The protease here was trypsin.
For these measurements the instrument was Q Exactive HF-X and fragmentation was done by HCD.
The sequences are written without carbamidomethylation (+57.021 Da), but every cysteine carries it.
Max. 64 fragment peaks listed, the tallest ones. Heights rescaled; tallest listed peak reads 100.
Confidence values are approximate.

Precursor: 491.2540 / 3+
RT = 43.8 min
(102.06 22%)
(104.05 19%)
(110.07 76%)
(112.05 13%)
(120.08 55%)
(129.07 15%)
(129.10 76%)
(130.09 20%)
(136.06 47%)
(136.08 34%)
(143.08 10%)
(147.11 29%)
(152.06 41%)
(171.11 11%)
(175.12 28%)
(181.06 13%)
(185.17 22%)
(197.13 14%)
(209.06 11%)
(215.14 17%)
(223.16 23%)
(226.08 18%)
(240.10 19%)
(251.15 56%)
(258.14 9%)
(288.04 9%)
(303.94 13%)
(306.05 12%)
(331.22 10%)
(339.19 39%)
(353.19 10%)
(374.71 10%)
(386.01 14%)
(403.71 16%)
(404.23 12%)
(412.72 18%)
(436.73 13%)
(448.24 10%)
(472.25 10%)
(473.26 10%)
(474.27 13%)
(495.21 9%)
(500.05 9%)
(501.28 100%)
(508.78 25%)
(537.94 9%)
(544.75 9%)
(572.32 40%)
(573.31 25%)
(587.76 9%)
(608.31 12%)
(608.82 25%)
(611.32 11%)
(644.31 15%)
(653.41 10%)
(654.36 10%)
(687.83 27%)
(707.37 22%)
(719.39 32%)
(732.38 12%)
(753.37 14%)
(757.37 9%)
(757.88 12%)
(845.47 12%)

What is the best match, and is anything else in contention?
HIKDAGMFAPTQR (high)

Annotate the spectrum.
{"104.05": "immonium M", "110.07": "immonium H", "120.08": "immonium F", "175.12": "y1", "223.16": "a2", "404.23": "y3", "501.28": "y4", "572.32": "y5", "719.39": "y6", "753.37": "b7"}